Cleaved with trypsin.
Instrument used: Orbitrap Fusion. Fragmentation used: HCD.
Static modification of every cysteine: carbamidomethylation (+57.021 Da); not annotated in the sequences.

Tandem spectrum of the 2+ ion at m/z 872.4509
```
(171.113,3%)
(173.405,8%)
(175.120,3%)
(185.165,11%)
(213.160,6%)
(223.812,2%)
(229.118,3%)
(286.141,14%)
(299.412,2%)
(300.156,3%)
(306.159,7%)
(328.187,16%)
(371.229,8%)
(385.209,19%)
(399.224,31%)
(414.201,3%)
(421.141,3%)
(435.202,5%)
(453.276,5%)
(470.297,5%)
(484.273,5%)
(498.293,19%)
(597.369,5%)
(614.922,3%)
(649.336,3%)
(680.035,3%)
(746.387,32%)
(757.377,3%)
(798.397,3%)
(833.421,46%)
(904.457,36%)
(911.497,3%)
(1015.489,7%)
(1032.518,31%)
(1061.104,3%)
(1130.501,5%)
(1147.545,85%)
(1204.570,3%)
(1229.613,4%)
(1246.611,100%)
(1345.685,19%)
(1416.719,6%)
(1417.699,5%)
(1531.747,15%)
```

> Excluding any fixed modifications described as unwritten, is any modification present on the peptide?
No, none.

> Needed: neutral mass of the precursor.
Applying (m/z − 1.00728) × 2 yields 1742.887 Da.

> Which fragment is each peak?
1246.611,y11
1147.545,y10
833.421,y7
904.457,y8
746.387,y6
399.224,b4
1032.518,y9
385.209,int DAVV
1345.685,y12
498.293,b5
328.187,b3
1531.747,y14
286.141,int DAV
185.165,a2
371.229,a4
1015.489,y9-NH3
306.159,y2
213.160,b2
1416.719,y13
470.297,a5
435.202,y3
414.201,int VDQA
649.336,y5
300.156,int IDA
171.113,int AV
757.377,y14-H2O^2+
175.120,y1
229.118,int ID

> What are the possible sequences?
VIDAVVDQASPTLEMR
Match confidence: 0.99
Other contenders: none close

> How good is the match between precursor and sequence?
The calculated m/z is 872.4509, so the error is 0.0 ppm.

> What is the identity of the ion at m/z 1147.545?
That peak, m/z 1147.545, is y10: the last 10 residues (DQASPTLEMR), charge 1+.